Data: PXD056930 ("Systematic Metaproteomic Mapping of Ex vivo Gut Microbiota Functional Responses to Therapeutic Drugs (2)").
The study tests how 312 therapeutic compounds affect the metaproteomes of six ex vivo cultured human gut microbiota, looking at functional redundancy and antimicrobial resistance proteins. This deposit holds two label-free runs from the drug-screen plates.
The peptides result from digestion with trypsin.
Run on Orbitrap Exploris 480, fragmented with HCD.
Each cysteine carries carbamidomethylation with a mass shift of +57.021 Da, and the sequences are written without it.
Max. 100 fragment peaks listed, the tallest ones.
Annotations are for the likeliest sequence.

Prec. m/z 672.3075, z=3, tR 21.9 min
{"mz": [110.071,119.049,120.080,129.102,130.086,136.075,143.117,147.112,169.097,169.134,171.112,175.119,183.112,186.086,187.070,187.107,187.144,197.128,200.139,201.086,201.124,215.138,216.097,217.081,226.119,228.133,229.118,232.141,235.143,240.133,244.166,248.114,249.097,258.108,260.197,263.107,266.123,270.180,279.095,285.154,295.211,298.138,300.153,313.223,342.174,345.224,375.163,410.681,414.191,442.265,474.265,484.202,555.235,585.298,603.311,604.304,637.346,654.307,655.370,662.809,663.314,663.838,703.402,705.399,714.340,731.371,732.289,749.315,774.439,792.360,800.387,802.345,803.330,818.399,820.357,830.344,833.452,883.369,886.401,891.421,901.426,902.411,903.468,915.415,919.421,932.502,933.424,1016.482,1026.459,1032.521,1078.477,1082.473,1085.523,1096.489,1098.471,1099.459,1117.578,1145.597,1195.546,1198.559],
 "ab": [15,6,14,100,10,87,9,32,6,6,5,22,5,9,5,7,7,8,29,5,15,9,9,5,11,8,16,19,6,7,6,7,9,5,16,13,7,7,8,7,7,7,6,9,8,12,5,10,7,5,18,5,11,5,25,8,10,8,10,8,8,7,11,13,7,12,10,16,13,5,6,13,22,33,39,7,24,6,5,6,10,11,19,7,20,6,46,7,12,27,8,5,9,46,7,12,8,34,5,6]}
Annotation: y1+ +R (175.119) | y2+ +G (232.141) | y3+ +I (345.224) | y4+ +E (474.265) | y5+ +E (603.311) | y6+ +Q (731.371) | y7+ +S (818.399) | y8+ +D (933.424) | y9+ +Y (1096.489) | y10+ +V (1195.546) | b2+ +QH (266.123) | b7+ (749.315) | b7++ (375.163) | b8+ +A (820.357) | b8++ (410.681) | b9+ +V (919.421) | b10+ +Y (1082.473) | y5-H2O+ (585.298) | y6-NH3+ (714.340) | y7-H2O+ (800.387) | y8-H2O+ (915.415) | y9-H2O+ (1078.477) | b2-H2O+ (248.114) | b2-NH3+ (249.097) | b7-NH3+ (732.289) | b8-H2O+ (802.345) | b8-NH3+ (803.330) | b9-H2O+ (901.426) | b9-NH3+ (902.411) | a8+ (792.360) | int AV-CO (143.117) | int PA (169.097) | int AV (171.112) | int EG (187.070) | int AE (201.086) | int SQ (216.097) | int QE (258.108) | int YD (279.095) | int PAE (298.138) | int EAV (300.153) | int PAEGE (484.202) | int PAEGEA (555.235) | H immonium (110.071) | Y immonium (136.075)
Match: QHPAEGEAVYDSQEEIGR (high, 99%)
PTMs: none
Calculated monoisotopic mass: 2013.9028 Da
Intensity explained: 48%
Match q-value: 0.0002
Measured neutral mass: 2013.901 Da
Order taken from the database: Q1-H2, P3-E7
Further peaks fit a co-eluting peptide: AKLEEAGASVELK/2 at m/z 672.87, with y1+ (147.112) | b2+ (200.139) | y2+ (260.197) | b3+ (313.223) | b4+ (442.265) | y8+ (774.439) | y10+ (1032.521) | y11+ (1145.597)